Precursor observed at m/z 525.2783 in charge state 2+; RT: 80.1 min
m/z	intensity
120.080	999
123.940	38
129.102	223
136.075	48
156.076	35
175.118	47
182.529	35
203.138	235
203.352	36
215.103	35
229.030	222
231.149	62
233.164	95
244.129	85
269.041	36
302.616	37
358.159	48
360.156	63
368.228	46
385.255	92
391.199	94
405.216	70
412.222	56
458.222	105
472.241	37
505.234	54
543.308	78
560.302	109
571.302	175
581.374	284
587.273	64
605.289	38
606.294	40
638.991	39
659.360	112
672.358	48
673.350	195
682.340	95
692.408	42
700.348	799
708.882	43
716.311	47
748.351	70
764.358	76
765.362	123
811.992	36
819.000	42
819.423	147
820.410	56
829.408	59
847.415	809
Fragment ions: 203.138 y(2) +LA, 244.129 b(2) +KD, 458.222 b(4) +VD, 571.302 b(5) +L, 700.348 b(6) +E, 847.415 b(7) +F, 682.340 b(6)-H2O, 829.408 b(7)-H2O, 472.241 b(8)-NH3 2+, 543.308 a(5), 672.358 a(6), 819.423 a(7), 215.103 DV internal, 358.159 DLE internal, 120.080 immonium F
Leading candidate: KDVDLEFLA
Match confidence: near certain
Runners-up: nothing close
Modified residues: none
Elemental formula: C48H76N10O16
Matched intensity: 57%
Bonds covered: 5 of 8
Taxon: Homo sapiens

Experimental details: In terms of species, the sample is from Homo sapiens. Recorded for this sample: material: frontal cortex; clinical group: Alzheimer's disease. Protease: Lys-N. Run on Orbitrap Eclipse, fragmented with HCD.